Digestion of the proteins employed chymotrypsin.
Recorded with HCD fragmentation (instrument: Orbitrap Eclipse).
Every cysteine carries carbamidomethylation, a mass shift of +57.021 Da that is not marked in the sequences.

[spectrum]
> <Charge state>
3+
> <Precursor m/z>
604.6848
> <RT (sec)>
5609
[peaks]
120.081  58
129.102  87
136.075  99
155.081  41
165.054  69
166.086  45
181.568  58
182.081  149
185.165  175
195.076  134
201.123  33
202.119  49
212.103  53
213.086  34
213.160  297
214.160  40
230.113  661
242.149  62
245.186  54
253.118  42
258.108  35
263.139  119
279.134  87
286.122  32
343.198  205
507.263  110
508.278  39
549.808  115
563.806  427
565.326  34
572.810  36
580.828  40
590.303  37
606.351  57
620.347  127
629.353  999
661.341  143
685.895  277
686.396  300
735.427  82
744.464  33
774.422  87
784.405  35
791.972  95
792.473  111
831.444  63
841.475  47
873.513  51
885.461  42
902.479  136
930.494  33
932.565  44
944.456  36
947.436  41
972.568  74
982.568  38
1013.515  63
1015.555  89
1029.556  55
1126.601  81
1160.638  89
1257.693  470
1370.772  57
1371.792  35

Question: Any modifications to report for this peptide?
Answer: No modification to report.

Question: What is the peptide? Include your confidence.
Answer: TQLVLPGMVERSKGAIL (0.99)

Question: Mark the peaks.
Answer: {"245.186": "y2", "744.464": "y7", "873.513": "y8", "972.568": "y9", "1160.638": "y11", "580.828": "y11++", "1257.693": "y12", "629.353": "y12++", "1370.772": "y13", "685.895": "y13++", "735.427": "y14++", "791.972": "y15++", "230.113": "b2", "343.198": "b3", "620.347": "y12-H2O++", "212.103": "b2-H2O", "213.086": "b2-NH3", "202.119": "a2", "155.081": "internal PG", "185.165": "internal LV-CO", "213.160": "internal LV", "242.149": "internal QL", "286.122": "internal PGM", "686.396": "y13++ iso1", "792.473": "y15++ iso1"}

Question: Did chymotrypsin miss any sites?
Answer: Uncut after L3; total 1.